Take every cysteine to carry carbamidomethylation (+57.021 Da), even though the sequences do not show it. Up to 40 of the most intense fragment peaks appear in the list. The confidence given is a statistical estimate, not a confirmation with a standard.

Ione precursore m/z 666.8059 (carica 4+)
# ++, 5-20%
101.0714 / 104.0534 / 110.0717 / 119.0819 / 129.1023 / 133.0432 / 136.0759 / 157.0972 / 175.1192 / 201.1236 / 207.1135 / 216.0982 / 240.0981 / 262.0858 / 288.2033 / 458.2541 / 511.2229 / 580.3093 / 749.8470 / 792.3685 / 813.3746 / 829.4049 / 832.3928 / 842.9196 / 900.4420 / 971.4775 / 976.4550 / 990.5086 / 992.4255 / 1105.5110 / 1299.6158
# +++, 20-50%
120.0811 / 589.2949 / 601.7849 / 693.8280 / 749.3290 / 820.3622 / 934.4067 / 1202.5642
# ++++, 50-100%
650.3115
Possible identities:
1. MRGLMCANSQQSPPLCHDYELR selected as M+1, very likely, 90%
Modifications: only the fixed ones | Matched intensity: 73% | Species: Homo sapiens
Interpreted peaks: 175.1192 [y1]; 288.2033 [y2]; 580.3093 [y4]; 832.3928 [y6]; 992.4255 [y7]; 1105.5110 [y8]; 1202.5642 [y9]; 601.7849 [y9^2]; 1299.6158 [y10]; 650.3115 [y10^2]; 693.8280 [y11^2]; 458.2541 [b4]; 589.2949 [b5]; 749.3290 [b6]; 820.3622 [b7]; 934.4067 [b8]; 511.2229 [b9^2]; 813.3746 [y13-NH3^2]; 792.3685 [a7]; 216.0982 [int. SQ]; 101.0714 [immonium Q]; 104.0534 [immonium M]; 110.0717 [immonium H]; 133.0432 [immonium C(cam)]; 136.0759 [immonium Y]

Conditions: Species: Homo sapiens. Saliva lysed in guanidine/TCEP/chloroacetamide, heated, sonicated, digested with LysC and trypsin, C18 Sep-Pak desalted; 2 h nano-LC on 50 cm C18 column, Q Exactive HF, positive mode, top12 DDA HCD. Conditions of this sample: material: stimulated saliva; extract: LysC and trypsin digest; method: nano-LC C18 reversed phase, Q Exactive HF, top12 DDA HCD. The protease used was trypsin. The fragmentation method was HCD.